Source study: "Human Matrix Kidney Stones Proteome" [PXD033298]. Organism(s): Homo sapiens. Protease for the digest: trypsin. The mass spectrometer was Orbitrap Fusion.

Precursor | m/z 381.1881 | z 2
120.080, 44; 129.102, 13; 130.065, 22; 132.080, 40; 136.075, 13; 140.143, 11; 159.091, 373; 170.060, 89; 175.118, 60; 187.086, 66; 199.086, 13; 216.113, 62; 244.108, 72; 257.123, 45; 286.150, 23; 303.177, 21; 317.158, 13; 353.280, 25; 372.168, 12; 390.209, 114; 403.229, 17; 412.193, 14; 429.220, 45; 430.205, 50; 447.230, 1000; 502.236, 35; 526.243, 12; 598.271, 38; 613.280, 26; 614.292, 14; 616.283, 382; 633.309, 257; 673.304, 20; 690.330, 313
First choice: AGWGSQR
How sure: very strong
Runners-up: none
PTMs: none
Elemental formula: C32H48N12O10
Precursor error: +0.0 ppm
Matched intensity: 84%
Taxon: Homo sapiens
Precursor neutral mass: 760.362 Da
Fragment matches: 159.09 -> imm. W | 175.12 -> y1 | 216.11 -> internal GW-CO | 244.11 -> internal GW | 286.15 -> y2-NH3 | 303.18 -> y2 | 317.16 -> y5^2 | 372.17 -> b4 | 390.21 -> y3 | 429.22 -> y4-H2O | 430.21 -> y4-NH3 | 447.23 -> y4 | 616.28 -> y5-NH3 | 633.31 -> y5 | 673.30 -> y6-NH3 | 690.33 -> y6